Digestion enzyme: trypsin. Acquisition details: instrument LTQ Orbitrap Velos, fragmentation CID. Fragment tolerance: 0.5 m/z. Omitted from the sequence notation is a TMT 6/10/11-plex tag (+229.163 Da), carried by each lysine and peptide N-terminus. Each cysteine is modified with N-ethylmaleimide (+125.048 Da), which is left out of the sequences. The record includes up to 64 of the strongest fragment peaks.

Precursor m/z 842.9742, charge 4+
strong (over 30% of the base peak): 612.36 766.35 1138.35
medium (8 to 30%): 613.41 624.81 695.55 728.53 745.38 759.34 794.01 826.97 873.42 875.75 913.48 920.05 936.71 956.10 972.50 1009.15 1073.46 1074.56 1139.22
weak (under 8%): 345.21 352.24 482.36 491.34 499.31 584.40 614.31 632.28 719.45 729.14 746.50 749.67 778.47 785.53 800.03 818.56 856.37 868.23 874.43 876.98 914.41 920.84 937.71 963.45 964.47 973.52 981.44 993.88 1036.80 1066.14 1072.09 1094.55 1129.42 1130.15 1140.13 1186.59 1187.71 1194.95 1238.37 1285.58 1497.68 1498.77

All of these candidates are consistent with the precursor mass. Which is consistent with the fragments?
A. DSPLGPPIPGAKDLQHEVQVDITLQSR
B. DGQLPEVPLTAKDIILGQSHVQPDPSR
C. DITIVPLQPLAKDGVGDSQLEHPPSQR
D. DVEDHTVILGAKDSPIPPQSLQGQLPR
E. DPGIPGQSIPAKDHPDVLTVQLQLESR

E = DPGIPGQSIPAKDHPDVLTVQLQLESR.

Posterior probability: 99%
Peak assignments:
b1 345.21
b3 499.31
b4 612.36
b4 isotope 613.41
b14+++ 624.81
y5 632.28
b16+++ 695.55
b17+++ 728.53
y6 745.38
y6 isotope 746.50
y18+++ 759.34
b6 766.35
y7-NH3 856.37
y7 873.42
y7 isotope 874.43
y15++ or b21+++ 875.75
b22+++ 913.48
y23+++ 920.05
b14++ 936.71
b23+++ 956.10
b8-H2O 963.45
y8 972.50
y8 isotope 973.52
b8 981.44
y26+++ 1009.15
y9 1073.46
y9 isotope 1074.56
b9 1094.55
y18++ 1138.35
y10 1186.59
y10 isotope 1187.71
y20++ 1238.37
y11 1285.58
y13 1497.68
y13 isotope 1498.77